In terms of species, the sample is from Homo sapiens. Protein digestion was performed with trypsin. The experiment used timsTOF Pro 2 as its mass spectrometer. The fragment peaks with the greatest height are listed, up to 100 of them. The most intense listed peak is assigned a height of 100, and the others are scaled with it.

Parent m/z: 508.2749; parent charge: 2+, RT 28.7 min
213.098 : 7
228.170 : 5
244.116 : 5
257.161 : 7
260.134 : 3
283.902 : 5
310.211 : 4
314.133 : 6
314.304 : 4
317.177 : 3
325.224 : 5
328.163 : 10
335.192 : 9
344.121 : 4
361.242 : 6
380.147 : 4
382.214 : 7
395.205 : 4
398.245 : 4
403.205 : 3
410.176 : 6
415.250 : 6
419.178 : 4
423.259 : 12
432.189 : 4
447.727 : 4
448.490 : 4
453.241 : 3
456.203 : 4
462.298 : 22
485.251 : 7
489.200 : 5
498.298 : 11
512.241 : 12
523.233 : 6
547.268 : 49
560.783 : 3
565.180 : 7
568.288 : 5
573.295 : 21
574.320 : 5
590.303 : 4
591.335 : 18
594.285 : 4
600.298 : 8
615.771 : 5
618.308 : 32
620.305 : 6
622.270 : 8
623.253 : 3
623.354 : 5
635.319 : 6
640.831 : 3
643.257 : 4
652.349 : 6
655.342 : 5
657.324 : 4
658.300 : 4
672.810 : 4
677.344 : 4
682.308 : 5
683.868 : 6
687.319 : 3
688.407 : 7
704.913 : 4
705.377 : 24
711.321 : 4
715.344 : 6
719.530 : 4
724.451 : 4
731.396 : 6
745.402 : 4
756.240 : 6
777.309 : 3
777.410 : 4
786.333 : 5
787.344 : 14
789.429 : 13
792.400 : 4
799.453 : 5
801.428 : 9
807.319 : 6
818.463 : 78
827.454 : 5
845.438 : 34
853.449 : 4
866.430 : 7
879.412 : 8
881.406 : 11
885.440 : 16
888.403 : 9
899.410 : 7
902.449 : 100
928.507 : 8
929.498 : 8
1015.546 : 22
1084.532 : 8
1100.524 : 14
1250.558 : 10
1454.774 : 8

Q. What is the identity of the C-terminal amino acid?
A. Residue: lysine (K).

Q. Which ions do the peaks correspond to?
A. 335.19 y3 +TSK; 547.27 y5 +PD; 618.31 y6 +A; 731.40 y7 +L; 845.44 y9 +GG; 902.45 y10 +G; 398.25 b5; 317.18 y3-H2O; 600.30 y6-H2O; 885.44 y10-NH3; 1015.55 prec; 314.13 int(PDT)

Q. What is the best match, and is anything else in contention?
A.
- LGGGLAPDTSK: almost certain

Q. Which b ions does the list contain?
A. b5.

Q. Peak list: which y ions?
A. y3, y5, y6, y7, y9 and y10.

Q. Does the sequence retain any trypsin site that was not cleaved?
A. Count: 0.